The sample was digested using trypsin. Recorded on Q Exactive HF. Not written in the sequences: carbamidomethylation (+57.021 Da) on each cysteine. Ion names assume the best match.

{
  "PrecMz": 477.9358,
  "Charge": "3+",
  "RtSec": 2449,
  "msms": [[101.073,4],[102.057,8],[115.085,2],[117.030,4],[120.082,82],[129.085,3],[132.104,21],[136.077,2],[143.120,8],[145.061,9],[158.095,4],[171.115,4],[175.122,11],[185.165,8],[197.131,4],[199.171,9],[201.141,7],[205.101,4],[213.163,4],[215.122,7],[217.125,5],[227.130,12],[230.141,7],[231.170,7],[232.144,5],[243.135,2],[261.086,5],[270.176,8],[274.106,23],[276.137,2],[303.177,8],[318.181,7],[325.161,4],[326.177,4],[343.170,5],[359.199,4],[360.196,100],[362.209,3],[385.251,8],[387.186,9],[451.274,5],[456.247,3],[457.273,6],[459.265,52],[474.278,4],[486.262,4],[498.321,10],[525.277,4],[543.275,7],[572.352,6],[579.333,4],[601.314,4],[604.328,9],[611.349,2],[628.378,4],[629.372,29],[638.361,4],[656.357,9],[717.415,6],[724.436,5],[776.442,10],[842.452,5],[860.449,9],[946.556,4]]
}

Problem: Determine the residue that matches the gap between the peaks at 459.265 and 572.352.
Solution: The gap is 113.087, which matches leucine or isoleucine (L/I), residue mass 113.084.

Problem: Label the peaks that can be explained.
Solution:
360.196,y4+
120.082,F immonium
459.265,y5+
629.372,y7+
274.106,b3+
175.122,y1+
776.442,y8+
145.061,b2+
860.449,b9+
656.357,b7+
387.186,b4+
303.177,y3+
230.141,y5++
318.181,GLF internal
543.275,b6+
572.352,y6+
232.144,y2+
842.452,b9-H2O+
343.170,y4-NH3+
946.556,y10+
158.095,y1-NH3+
638.361,b7-H2O+
486.262,b5+
243.135,EI internal

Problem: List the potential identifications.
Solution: SGEIVGLFGLVGAGR
Posterior probability: 99%
Lower-ranked matches: nothing close

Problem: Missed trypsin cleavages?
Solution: There are none.

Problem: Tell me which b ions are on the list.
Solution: b2, b3, b4, b5, b6, b7 and b9.

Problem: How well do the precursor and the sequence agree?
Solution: By calculation the m/z is 477.9367, which means an error of -1.8 ppm.